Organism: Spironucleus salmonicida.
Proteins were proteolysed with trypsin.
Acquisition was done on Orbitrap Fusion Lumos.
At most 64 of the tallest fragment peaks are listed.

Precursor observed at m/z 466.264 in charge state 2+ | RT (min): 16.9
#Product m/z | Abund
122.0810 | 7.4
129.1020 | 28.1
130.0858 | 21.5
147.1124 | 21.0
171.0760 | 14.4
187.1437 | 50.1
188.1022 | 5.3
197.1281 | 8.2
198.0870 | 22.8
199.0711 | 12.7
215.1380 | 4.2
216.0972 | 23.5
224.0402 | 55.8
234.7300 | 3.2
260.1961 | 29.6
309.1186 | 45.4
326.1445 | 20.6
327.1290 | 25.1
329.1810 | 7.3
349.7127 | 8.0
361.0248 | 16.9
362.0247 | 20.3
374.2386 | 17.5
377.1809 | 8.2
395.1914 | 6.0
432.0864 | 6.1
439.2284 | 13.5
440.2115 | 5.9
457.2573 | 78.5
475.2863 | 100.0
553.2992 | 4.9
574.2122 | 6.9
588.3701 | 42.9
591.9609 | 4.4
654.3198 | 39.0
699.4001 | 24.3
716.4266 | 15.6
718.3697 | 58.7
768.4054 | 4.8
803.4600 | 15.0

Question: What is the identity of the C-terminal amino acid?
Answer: Lysine [K].

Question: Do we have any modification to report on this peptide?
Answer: No, none.

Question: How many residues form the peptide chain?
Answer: It contains 8 residues.

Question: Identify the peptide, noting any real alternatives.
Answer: QSQITNLK (secure)

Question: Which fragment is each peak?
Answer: y1-H2O (129.1020), y1-NH3 (130.0858), y1 (147.1124), IT-CO internal (187.1437), a2 (188.1022), IT-H2O internal (197.1281), b2-H2O (198.0870), b2-NH3 (199.0711), IT internal (215.1380), b2 (216.0972), y2 (260.1961), b3-H2O (326.1445), b3-NH3 (327.1290), SQI internal (329.1810), y6-H2O²⁺ (349.7127), y3 (374.2386), b4-H2O (439.2284), b4-NH3 (440.2115), precursor-H2O²⁺ (457.2573), y4 (475.2863), y5 (588.3701), b6-H2O (654.3198), y6-NH3 (699.4001), y6 (716.4266), y7 (803.4600)

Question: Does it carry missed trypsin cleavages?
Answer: No.

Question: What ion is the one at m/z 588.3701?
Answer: The peak at m/z 588.3701 belongs to y5, i.e. the last 5 residues (ITNLK), charge 1+.

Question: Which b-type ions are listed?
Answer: b2.